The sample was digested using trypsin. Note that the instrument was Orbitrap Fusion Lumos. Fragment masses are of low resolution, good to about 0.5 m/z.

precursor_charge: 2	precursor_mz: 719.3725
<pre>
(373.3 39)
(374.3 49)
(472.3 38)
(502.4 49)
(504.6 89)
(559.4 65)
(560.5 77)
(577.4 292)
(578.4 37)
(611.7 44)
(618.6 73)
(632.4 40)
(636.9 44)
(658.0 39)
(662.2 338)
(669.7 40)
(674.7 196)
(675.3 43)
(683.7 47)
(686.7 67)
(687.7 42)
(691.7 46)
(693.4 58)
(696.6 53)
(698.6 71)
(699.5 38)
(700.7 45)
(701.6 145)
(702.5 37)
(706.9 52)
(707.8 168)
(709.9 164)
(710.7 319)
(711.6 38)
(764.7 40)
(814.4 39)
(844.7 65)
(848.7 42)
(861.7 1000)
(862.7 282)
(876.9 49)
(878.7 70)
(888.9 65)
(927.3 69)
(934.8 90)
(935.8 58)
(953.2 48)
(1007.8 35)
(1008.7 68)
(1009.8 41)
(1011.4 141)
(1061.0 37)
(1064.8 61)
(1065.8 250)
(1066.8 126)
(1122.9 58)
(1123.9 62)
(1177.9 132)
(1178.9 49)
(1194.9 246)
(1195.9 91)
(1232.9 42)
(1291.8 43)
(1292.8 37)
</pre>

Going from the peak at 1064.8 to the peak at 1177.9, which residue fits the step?
Delta = 113.1; match: leucine or isoleucine (L/I) (residue mass 113.1).

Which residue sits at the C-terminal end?
K, that is, lysine.

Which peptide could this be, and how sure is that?
DKEGFPGFSVINK
Estimated confidence: 99%

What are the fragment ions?
y8 (861.7) | y12^2 (662.2) | p-H2O^2 (710.7) | b5 (577.4) | y8 isotope (862.7) | y10 (1065.8) | y11 (1194.9) | b6 (674.7) | y6 (707.8) | b11 (1177.9) | y10 isotope (1066.8) | y11 isotope (1195.9) | b8 (878.7) | y9 (1008.7) | b5-H2O (559.4) | y8-NH3 (844.7) | b10 (1064.8) | b11 isotope (1178.9) | b12 (1291.8) | y9 isotope (1009.8) | y7 (764.7) | b3 (373.3) | b12 isotope (1292.8) | b5 isotope (578.4)

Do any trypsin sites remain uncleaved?
Count: 1. Location: after K2.

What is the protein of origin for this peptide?
Uncharacterized protein (SELMODRAFT_91364, D8RDR7), residues 106 to 118.